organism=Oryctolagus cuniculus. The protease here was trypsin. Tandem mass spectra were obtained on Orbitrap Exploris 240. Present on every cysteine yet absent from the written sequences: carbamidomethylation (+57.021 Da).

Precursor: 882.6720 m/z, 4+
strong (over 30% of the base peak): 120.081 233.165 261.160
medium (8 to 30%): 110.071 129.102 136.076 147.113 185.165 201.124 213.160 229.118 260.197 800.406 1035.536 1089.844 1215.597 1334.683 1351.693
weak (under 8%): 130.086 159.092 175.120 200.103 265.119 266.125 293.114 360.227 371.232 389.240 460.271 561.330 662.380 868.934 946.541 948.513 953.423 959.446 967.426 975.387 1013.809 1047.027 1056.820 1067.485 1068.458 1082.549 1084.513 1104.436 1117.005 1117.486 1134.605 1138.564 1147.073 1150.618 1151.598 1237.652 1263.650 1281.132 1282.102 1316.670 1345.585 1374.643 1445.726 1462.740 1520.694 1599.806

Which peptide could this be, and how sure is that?
1. FIVEYEDAMHEAGLWHHQAEVSGTQTTAELK (secure)

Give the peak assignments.
233.165 is a2, 120.081 is F immonium, 261.160 is b2, 110.071 is H immonium, 185.165 is internal-IV-CO, 213.160 is internal-IV, 147.113 is y1, 1334.683 is y13, 1089.844 is y29 3+, 129.102 is y1-H2O, 229.118 is internal-VE, 260.197 is y2, 1035.536 is y10, 136.076 is Y immonium, 800.406 is y15 2+, 1215.597 is y22 2+, 201.124 is internal-VE-CO, 130.086 is y1-NH3, 1462.740 is y14, 1082.549 is y20 2+, 1134.605 is y11, 1013.809 is y27 3+, 200.103 is internal-QA, 948.513 is y9, 662.380 is y6, 1056.820 is y28 3+, 1147.073 is y21 2+, 1263.650 is y12, 266.125 is internal-HQ, 561.330 is y5, 360.227 is b3, 868.934 is y16 2+, 265.119 is internal-EY-CO, 389.240 is y3, 959.446 is y26 3+, 1445.726 is y14-NH3, 293.114 is internal-EY, 159.092 is W immonium, 1047.027 is y19 2+, 371.232 is y3-H2O, 1316.670 is y13-H2O, 1138.564 is y21-NH3 2+, 1599.806 is y15, 1281.132 is y23 2+

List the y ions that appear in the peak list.
y1, y2, y3, y5, y6, y9, y10, y11, y12, y13, y14, y15, y16, y19, y20, y21, y22, y23, y26, y27, y28 and y29.

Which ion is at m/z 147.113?
m/z: 147.113 | Ion: y1 | Description: the last residue (K), charge 1+

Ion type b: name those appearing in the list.
b2 and b3.

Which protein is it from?
Neuronal cell adhesion molecule (NRCAM, A0A5F9DCZ1), residues 680 to 710.